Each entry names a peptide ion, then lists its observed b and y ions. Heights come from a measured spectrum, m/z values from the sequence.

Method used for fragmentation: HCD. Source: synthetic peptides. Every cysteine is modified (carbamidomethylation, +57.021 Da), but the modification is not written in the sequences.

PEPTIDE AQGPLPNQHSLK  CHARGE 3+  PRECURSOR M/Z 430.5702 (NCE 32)
1. 147.113 | 12% (y1)
2. 200.103 | 33% (b2)
3. 257.124 | 5% (b3)
4. 260.197 | 4% (y2)
5. 347.229 | 9% (y3)
6. 363.698 | 2% (y6^2)
7. 412.225 | 66% (y7^2)
8. 468.767 | 5% (y8^2)
9. 484.288 | 13% (y4)
10. 517.293 | 3% (y9^2)
11. 545.804 | 7% (y10^2)
12. 612.346 | 7% (y5)
13. 726.389 | 15% (y6)
14. 806.416 | 9% (b8)
15. 823.442 | 100% (y7)
16. 936.526 | 8% (y8)

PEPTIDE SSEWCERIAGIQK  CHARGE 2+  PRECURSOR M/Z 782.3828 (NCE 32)
1. 147.113 | 44% (y1)
2. 175.071 | 10% (b2)
3. 275.171 | 49% (y2)
4. 304.114 | 18% (b3)
5. 388.255 | 10% (y3)
6. 445.277 | 40% (y4)
7. 468.187 | 5% (b7^2)
8. 490.193 | 11% (b4)
9. 516.314 | 21% (y5)
10. 537.790 | 7% (y9^2)
11. 560.248 | 2% (b9^2)
12. 588.759 | 11% (b10^2)
13. 629.398 | 7% (y6)
14. 630.830 | 46% (y10^2)
15. 645.301 | 5% (b11^2)
16. 650.224 | 3% (b5)
17. 695.351 | 25% (y11^2)
18. 709.330 | 2% (b12^2)
19. 738.867 | 22% (y12^2)
20. 779.266 | 2% (b6)
21. 785.499 | 20% (y7)
22. 914.542 | 21% (y8)
23. 935.368 | 25% (b7)
24. 1048.452 | 22% (b8)
25. 1074.572 | 46% (y9)
26. 1119.489 | 37% (b9)
27. 1176.510 | 76% (b10)
28. 1260.652 | 23% (y10)
29. 1289.594 | 100% (b11)
30. 1389.694 | 16% (y11)
31. 1417.653 | 36% (b12)

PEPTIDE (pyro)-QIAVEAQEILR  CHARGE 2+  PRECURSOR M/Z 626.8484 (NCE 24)
1. 175.119 | 11% (y1)
2. 288.203 | 13% (y2)
3. 296.160 | 18% (b3)
4. 395.229 | 43% (b4)
5. 401.287 | 7% (y3)
6. 429.738 | 3% (y7^2)
7. 479.272 | 15% (y8^2)
8. 514.790 | 7% (y9^2)
9. 524.271 | 17% (b5)
10. 530.330 | 13% (y4)
11. 595.309 | 6% (b6)
12. 658.388 | 22% (y5)
13. 723.367 | 2% (b7)
14. 729.425 | 53% (y6)
15. 852.410 | 7% (b8)
16. 858.468 | 100% (y7)
17. 957.536 | 5% (y8)
18. 965.494 | 3% (b9)
19. 1028.573 | 1% (y9)

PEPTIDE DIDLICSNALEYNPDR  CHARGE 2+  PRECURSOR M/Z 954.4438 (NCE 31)
1. 175.119 | 13% (y1)
2. 229.118 | 25% (b2)
3. 344.145 | 100% (b3)
4. 387.199 | 34% (y3)
5. 457.229 | 59% (b4)
6. 501.242 | 26% (y4)
7. 570.313 | 11% (b5)
8. 664.305 | 24% (y5)
9. 669.791 | 2% (y11^2)
10. 726.333 | 2% (y12^2)
11. 730.344 | 3% (b6)
12. 793.348 | 28% (y6)
13. 906.432 | 22% (y7)
14. 977.469 | 14% (y8)
15. 1002.456 | 7% (b9)
16. 1091.512 | 14% (y9)
17. 1115.540 | 1% (b10)
18. 1178.544 | 31% (y10)
19. 1338.574 | 79% (y11)
20. 1451.658 | 20% (y12)
21. 1564.742 | 1% (y13)
22. 1679.769 | 2% (y14)

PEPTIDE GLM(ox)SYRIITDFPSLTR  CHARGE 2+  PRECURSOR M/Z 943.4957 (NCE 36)
1. 171.113 | 2% (b2)
2. 175.119 | 14% (y1)
3. 276.167 | 1% (y2)
4. 318.148 | 1% (b3)
5. 573.336 | 9% (y5)
6. 720.404 | 100% (y6)
7. 724.345 | 2% (b6)
8. 741.409 | 7% (y12^2)
9. 784.925 | 5% (y13^2)
10. 835.431 | 4% (y7)
11. 936.479 | 14% (y8)
12. 1049.563 | 12% (y9)
13. 1162.647 | 12% (y10)
14. 1166.587 | 16% (b10)

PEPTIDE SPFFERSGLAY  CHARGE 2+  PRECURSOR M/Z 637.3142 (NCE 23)
1. 182.081 | 40% (y1)
2. 185.092 | 22% (b2)
3. 253.118 | 40% (y2)
4. 332.160 | 22% (b3)
5. 366.202 | 2% (y3)
6. 423.224 | 1% (y4)
7. 479.229 | 9% (b4)
8. 510.256 | 3% (y5)
9. 511.259 | 28% (b9^2)
10. 545.272 | 25% (y9^2)
11. 546.777 | 100% (b10^2)
12. 593.798 | 41% (y10^2)
13. 608.271 | 5% (b5)
14. 666.357 | 10% (y6)
15. 764.373 | 6% (b6)
16. 795.400 | 22% (y7)
17. 851.405 | 3% (b7)
18. 942.468 | 32% (y8)
19. 1021.510 | 31% (b9)
20. 1089.536 | 26% (y9)
21. 1092.547 | 24% (b10)

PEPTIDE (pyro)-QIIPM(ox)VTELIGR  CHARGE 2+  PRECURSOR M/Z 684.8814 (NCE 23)
1. 232.140 | 3% (y2)
2. 338.207 | 2% (b3)
3. 516.281 | 100% (y9^2)
4. 572.823 | 4% (y10^2)
5. 688.399 | 4% (y6)
6. 787.467 | 2% (y7)
7. 1031.555 | 9% (y9)

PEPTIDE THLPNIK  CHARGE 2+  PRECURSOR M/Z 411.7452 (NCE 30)
1. 147.113 | 40% (y1)
2. 239.114 | 100% (b2)
3. 260.197 | 12% (y2)
4. 282.150 | 2% (b5^2)
5. 352.198 | 69% (b3)
6. 361.221 | 68% (y6^2)
7. 374.240 | 10% (y3)
8. 471.293 | 74% (y4)
9. 563.294 | 17% (b5)
10. 584.377 | 79% (y5)
11. 676.378 | 3% (b6)